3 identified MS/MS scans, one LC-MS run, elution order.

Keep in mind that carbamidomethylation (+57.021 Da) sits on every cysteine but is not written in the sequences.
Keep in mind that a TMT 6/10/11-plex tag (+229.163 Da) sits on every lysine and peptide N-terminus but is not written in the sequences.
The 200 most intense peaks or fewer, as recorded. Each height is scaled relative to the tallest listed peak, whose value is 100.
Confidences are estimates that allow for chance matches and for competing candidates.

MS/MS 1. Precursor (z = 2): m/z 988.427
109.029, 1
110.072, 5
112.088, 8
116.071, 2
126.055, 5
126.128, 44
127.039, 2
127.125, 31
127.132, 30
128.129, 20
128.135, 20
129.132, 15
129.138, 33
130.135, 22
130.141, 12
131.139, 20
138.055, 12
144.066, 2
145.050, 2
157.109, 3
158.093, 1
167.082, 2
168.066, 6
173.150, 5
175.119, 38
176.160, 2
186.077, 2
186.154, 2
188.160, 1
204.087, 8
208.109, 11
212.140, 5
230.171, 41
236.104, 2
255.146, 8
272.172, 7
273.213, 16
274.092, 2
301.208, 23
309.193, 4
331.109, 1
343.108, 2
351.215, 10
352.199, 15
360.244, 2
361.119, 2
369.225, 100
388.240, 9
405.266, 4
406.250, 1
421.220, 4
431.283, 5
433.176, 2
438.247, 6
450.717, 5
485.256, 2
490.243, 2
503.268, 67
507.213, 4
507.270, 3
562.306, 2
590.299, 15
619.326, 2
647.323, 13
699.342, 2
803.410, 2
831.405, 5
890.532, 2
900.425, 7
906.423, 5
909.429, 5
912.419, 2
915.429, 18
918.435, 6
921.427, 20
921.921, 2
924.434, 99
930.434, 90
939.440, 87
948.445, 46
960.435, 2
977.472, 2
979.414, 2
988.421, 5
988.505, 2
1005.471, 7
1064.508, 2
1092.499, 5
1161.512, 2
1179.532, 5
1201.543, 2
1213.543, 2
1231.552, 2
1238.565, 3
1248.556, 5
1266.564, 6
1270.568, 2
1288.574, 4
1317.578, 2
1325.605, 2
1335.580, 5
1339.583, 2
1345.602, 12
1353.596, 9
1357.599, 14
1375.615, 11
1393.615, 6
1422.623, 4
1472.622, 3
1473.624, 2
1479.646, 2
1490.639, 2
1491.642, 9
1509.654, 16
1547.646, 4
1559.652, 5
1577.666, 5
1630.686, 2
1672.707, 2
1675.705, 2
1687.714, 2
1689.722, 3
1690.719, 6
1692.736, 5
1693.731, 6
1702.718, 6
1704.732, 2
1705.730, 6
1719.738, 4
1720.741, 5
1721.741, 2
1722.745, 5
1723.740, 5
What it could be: {"ASDSGPSSSSSSSSS(+79.97)PPR": "good, 95%"}
Mods: phosphorylation on S15
Molecular formula: C71[13C]4H124N22[15N]O37P
Matched intensity: 61%
What each peak is: y3 = 369.225; p-H3PO4 2+ = 939.440; b3 = 503.268; tag reporter = 126.128; tag ion = 230.171; y1 = 175.119; tag reporter = 129.138; tag reporter = 127.125; tag reporter = 127.132; b1 = 301.208; tag reporter = 130.135; tag reporter = 128.129; tag reporter = 131.139; tag reporter = 128.135; a1 = 273.213; b15-H3PO4 = 1509.654; tag reporter = 129.132; y3-NH3 = 352.199; b4 = 590.299; b5 = 647.323; tag reporter = 130.141; y15-H3PO4 = 1375.615; y3-H2O = 351.215; b2 = 388.240; b13 = 1353.596; imm(R-NH3) = 112.088; y2-NH3 = 255.146; b8-H2O = 900.425; b9 = 1005.471; y2 = 272.172; b12 = 1266.564; b8 = 918.435; y4-H3PO4 = 438.247; b7 = 831.405; p 2+ = 988.421; b13-H2O = 1335.580; b11 = 1179.532; y17-H3PO4 = 1577.666; b10 = 1092.499; b12-H2O = 1248.556; y14-H3PO4 = 1288.574; b14-H2O = 1422.623; a12 = 1238.565; y1-H2O = 157.109; a13 = 1325.605; y10-H3PO4 = 960.435; y7-H3PO4 = 699.342; a2 = 360.244; y16-H3PO4 = 1490.639; y13-H3PO4 = 1231.552; p-H2O 2+ = 979.414; b3-H2O = 485.256; a9 = 977.472; a5 = 619.326; a10 = 1064.508; a7 = 803.410; a4 = 562.306; y1-NH3 = 158.093

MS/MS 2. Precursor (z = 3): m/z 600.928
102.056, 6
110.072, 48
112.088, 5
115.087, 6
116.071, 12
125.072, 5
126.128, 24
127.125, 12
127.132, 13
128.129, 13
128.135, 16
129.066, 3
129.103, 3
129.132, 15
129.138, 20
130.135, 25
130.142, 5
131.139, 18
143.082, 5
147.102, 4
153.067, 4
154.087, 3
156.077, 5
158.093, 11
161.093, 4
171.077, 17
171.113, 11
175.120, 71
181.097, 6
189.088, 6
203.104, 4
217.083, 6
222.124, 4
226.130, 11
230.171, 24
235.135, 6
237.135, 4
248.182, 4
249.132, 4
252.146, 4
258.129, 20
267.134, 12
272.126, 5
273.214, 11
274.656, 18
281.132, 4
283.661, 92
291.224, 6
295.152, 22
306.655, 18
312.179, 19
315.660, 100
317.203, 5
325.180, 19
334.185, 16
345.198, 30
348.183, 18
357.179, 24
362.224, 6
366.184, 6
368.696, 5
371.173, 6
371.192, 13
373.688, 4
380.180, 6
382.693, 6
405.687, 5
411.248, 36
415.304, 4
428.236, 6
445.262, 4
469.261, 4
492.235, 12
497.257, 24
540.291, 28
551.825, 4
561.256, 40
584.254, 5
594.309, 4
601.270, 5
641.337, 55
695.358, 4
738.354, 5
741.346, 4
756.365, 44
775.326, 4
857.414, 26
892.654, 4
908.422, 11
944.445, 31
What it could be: {"DM(+15.99)S(+79.97)PTSTDTEVHR": "firm, 98%"}
Mods: oxidation on M2 and phosphorylation on S3
Molecular formula: C66[13C]4H115N19[15N]O31PS
Matched intensity: 54%
What each peak is: y1 = 175.120; y5 = 641.337; imm(H) = 110.072; y6 = 756.365; b3-H3PO4 = 561.256; y3 = 411.248; y8 = 944.445; b1 = 345.198; y4 = 540.291; y7 = 857.414; tag reporter = 130.135; tag reporter = 126.128; tag ion = 230.171; y2-NH3 = 295.152; tag reporter = 129.138; y2 = 312.179; tag reporter = 131.139; TS-H2O internal = 171.077; tag reporter = 128.135; tag reporter = 129.132; tag reporter = 127.132; tag reporter = 128.129; b2 = 492.235; tag reporter = 127.125; y1-NH3 = 158.093; b2-CH4SO = 428.236; imm(E) = 102.056; TD internal = 217.083; TS internal = 189.088; y6-H2O = 738.354; a1 = 317.203; tag reporter = 130.142; imm(R-NH3) = 112.088; VH internal = 237.135; TS-CO internal = 161.093

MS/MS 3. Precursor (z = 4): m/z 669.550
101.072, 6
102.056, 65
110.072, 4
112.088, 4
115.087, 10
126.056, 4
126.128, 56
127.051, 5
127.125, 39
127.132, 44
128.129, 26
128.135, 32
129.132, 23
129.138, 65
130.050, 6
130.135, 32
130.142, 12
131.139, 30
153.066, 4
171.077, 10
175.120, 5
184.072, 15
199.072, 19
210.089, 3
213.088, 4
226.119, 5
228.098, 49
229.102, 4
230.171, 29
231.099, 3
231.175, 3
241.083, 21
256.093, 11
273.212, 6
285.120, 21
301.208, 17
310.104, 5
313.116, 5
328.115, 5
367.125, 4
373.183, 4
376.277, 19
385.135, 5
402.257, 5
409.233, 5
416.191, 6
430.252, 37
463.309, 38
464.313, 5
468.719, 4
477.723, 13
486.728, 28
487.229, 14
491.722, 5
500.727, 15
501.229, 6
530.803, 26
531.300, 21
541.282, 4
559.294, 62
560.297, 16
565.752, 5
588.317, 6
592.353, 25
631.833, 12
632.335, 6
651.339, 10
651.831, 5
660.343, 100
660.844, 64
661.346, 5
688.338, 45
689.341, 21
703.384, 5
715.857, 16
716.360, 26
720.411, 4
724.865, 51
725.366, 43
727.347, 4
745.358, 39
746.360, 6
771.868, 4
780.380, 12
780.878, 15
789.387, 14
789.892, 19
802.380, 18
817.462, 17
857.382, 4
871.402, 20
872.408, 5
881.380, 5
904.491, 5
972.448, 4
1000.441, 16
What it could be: {"AEEEGGS(+79.97)EEEGSDRSPQESK": "firm, 99%"}
Mods: phosphorylation on S7
Molecular formula: C98[13C]8H170N27[15N]2O49P
Matched intensity: 80%
What each peak is: y10 2+ = 660.343; tag reporter = 129.138; imm(E) = 102.056; y10 2+ isotope = 660.844; b3 = 559.294; tag reporter = 126.128; y11 2+ = 724.865; b4 = 688.338; tag reporter = 127.132; y11 2+ isotope = 725.366; tag reporter = 127.125; b5 = 745.358; y2 = 463.309; b2 = 430.252; tag reporter = 128.135; tag reporter = 130.135; tag reporter = 131.139; tag ion = 230.171; y7 2+ = 530.803; tag reporter = 128.129; y11-H2O 2+ isotope = 716.360; y3 = 592.353; tag reporter = 129.132; y7 2+ isotope = 531.300; b4 isotope = 689.341; b7-H3PO4 = 871.402; y12 2+ isotope = 789.892; y1 = 376.277; b6 = 802.380; b1 = 301.208; y5 = 817.462; y11-H2O 2+ = 715.857; b3 isotope = 560.297; b8-H3PO4 = 1000.441; y12-NH3 2+ = 780.878; y12 2+ = 789.387; y9 2+ = 631.833; y12-H2O 2+ = 780.380; tag reporter = 130.142; y10-H2O 2+ = 651.339; GSDR internal = 416.191; b5 isotope = 746.360; y9 2+ isotope = 632.335; y8 2+ = 588.317; a1 = 273.212; imm(Q) = 101.072; b7-H3PO4 isotope = 872.408; y4-NH3 = 703.384; y5 2+ = 409.233; a2 = 402.257; y10-NH3 2+ = 651.831; PQ internal = 226.119; y10 2+ 2nd isotope = 661.346; y6 = 904.491; y2 isotope = 464.313; y4 = 720.411; imm(R-NH3) = 112.088; b3-H2O = 541.282; b5-H2O = 727.347; tag ion isotope = 231.175

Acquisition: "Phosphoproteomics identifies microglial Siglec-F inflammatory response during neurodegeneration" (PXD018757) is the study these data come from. The sample originates from Mus musculus. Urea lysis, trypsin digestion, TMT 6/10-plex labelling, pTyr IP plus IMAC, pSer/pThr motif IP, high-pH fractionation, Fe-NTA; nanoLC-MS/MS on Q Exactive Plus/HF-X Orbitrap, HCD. Sample details: method: TMT labelled, phosphopeptide enrichment, LC-MS/MS. The protease here was trypsin. Fragmentation mode: HCD.